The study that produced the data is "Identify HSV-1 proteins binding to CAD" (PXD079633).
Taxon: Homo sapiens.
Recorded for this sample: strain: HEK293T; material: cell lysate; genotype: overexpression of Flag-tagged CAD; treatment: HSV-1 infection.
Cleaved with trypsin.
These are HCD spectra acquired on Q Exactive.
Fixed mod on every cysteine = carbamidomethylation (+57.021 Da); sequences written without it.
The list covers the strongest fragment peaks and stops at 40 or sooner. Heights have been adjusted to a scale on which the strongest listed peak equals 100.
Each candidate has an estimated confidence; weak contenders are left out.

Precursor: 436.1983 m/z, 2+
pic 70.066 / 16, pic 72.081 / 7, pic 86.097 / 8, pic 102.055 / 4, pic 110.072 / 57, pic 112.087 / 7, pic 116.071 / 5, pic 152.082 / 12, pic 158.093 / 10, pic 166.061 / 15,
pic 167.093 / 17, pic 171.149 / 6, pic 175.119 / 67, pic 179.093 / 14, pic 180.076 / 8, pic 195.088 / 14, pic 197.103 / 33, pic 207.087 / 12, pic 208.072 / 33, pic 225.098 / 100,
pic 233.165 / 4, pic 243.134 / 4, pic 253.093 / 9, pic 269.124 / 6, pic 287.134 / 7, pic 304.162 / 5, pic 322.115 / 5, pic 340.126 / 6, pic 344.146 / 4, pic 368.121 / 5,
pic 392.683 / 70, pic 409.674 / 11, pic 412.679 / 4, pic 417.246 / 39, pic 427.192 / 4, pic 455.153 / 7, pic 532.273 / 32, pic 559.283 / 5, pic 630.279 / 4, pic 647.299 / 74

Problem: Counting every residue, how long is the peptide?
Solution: The peptide has 7 residues.

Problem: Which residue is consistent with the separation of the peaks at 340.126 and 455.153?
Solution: gap=115.027; residue=aspartate (D); residue mass=115.027

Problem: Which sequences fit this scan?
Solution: {"SHDDLER": "99%"}

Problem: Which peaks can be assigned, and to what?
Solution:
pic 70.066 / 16 none, pic 72.081 / 7 none, pic 86.097 / 8 imm(L/I), pic 102.055 / 4 imm(E), pic 110.072 / 57 imm(H), pic 112.087 / 7 imm(R-17), pic 116.071 / 5 none, pic 152.082 / 12 none, pic 158.093 / 10 y1-17, pic 166.061 / 15 none,
pic 167.093 / 17 none, pic 171.149 / 6 none, pic 175.119 / 67 y1, pic 179.093 / 14 none, pic 180.076 / 8 none, pic 195.088 / 14 none, pic 197.103 / 33 a2, pic 207.087 / 12 b2-18, pic 208.072 / 33 none, pic 225.098 / 100 b2,
pic 233.165 / 4 none, pic 243.134 / 4 int. LE, pic 253.093 / 9 int. HD, pic 269.124 / 6 none, pic 287.134 / 7 y2-17, pic 304.162 / 5 y2, pic 322.115 / 5 b3-18, pic 340.126 / 6 b3, pic 344.146 / 4 int. DDL, pic 368.121 / 5 int. HDD,
pic 392.683 / 70 y6(2+), pic 409.674 / 11 none, pic 412.679 / 4 none, pic 417.246 / 39 y3, pic 427.192 / 4 precursor-18(2+), pic 455.153 / 7 b4, pic 532.273 / 32 y4, pic 559.283 / 5 none, pic 630.279 / 4 y5-17, pic 647.299 / 74 y5

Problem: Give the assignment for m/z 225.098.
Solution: The signal at m/z 225.098 is annotated b2: the first 2 residues (SH), charge 1+.